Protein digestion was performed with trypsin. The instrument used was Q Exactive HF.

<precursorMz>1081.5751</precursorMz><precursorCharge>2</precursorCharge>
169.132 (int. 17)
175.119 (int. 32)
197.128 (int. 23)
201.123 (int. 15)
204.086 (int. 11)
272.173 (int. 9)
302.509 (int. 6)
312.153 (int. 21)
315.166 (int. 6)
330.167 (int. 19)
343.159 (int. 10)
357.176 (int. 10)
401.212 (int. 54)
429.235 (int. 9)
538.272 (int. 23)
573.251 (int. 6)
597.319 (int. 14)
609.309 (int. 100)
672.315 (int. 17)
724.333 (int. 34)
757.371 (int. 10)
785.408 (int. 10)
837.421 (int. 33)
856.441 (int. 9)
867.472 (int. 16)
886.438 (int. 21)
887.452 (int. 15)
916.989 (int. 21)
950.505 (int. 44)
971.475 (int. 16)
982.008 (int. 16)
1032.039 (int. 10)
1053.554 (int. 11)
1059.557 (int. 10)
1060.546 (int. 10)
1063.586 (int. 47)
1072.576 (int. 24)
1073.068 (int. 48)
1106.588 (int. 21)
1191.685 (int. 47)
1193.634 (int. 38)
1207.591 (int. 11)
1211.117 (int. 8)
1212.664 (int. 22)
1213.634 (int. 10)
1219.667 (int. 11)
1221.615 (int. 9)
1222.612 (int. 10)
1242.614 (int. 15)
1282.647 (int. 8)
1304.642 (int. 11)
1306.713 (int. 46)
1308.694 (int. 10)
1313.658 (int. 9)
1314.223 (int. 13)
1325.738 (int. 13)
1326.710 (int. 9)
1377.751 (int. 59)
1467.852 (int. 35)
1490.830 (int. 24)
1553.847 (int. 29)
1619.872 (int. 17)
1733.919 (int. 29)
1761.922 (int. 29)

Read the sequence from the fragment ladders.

At charge 2+, a precursor m/z of 1081.5751 gives a neutral mass of 2161.136 Da.

y-ion series, C-terminus onward, starting at 19.018 (water plus a proton):
y1 175.119: +156.101 = R
y3 401.212: +226.093 = a gap that fits E + P (order open)
y4 538.272: +137.060 = H
y5 609.309: +71.037 = A
y6 724.333: +115.024 = D
y7 837.421: +113.088 = L/I
y8 950.505: +113.084 = L/I
y9 1063.586: +113.081 = L/I
y10 1191.685: +128.099 = K
y11 1306.713: +115.028 = D
y12 1377.751: +71.038 = A
y13 1490.830: +113.079 = L/I
y14 1619.872: +129.042 = E
y15 1733.919: +114.047 = N
Remainder from the last y ion to MH+: 428.22 = a gap that this step does not resolve

The b series is read from the N-terminus and starts from a proton (1.007):
b2 201.123: +200.116 = a gap that fits L/I + S, or T + V (order open)
b3 330.167: +129.044 = E
b4 429.235: +99.068 = V
b6 672.315: +243.080 = a gap that fits D + Q, or E + N (order open)
b7 785.408: +113.093 = L/I
b8 856.441: +71.033 = A
b9 971.475: +115.034 = D
b11 1212.664: +241.189 = a gap that fits K + L/I (order open)
b12 1325.738: +113.074 = L/I
b14 1553.847: +228.109 = a gap that fits D + L/I, or E + V, or M + P (order open)

From these steps alone: (200.116 Da)EVNELADKLLLDAH(226.093 Da)R. Any L could be I.

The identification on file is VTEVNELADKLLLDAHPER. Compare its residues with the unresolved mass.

- VT: calculated 200.116, observed 200.116
- PE: calculated 226.095, observed 226.093
Calculated mass 2161.138 Da; observed 2161.136 Da.

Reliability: confident, 99%
Ions assigned: y1+ at 175.119 | y3+ at 401.212 | y4+ at 538.272 | y5+ at 609.309 | y6+ at 724.333 | y7+ at 837.421 | y8+ at 950.505 | y9+ at 1063.586 | y10+ at 1191.685 | y11+ at 1306.713 | y12+ at 1377.751 | y13+ at 1490.830 | y14+ at 1619.872 | y15+ at 1733.919 | y15++ at 867.472 | y16++ at 916.989 | y18++ at 1032.039 | b2+ at 201.123 | b3+ at 330.167 | b4+ at 429.235 | b6+ at 672.315 | b7+ at 785.408 | b8+ at 856.441 | b9+ at 971.475 | b11+ at 1212.664 | b12+ at 1325.738 | b14+ at 1553.847 | b16+ at 1761.922 | b3-H2O+ at 312.153 | b12-NH3+ at 1308.694 | p-H2O++ at 1072.576 | p-NH3++ at 1073.068 | int(ADK) at 315.166 | int(EVN) at 343.159 | int(NEL) at 357.176